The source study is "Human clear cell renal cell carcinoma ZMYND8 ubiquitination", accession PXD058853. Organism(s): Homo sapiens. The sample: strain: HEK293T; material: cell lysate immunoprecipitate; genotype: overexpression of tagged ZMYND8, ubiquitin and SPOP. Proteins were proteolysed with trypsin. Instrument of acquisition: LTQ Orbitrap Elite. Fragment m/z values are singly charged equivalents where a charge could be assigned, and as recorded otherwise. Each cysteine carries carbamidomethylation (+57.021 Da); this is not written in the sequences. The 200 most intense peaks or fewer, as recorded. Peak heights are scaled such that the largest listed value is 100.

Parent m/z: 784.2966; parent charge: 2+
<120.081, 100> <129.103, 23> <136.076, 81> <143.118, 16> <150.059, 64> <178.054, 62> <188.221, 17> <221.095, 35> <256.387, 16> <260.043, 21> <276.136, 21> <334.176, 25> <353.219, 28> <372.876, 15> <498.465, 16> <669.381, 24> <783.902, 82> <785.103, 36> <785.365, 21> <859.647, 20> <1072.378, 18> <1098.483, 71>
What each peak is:
imm F	120.081
imm Y	136.076
y(1)	150.059
y(2)	221.095
b(3)	334.176
FQ internal	276.136
b(9)	1072.378
a(2)	143.118
Assignment: GLYEDCSSCFQAM (prob. 85%)
Chemical formula: C64H94N16O24S3; Mass error: -0.2 ppm; Bonds covered: 4 of 12; Protein match: Cytokine-like nuclear factor N-PAC (GLYR1, Q49A26); Protein positions: 408-420; Organism: Homo sapiens; Precursor neutral mass: 1566.579 Da; Termini: one end was not made by the enzyme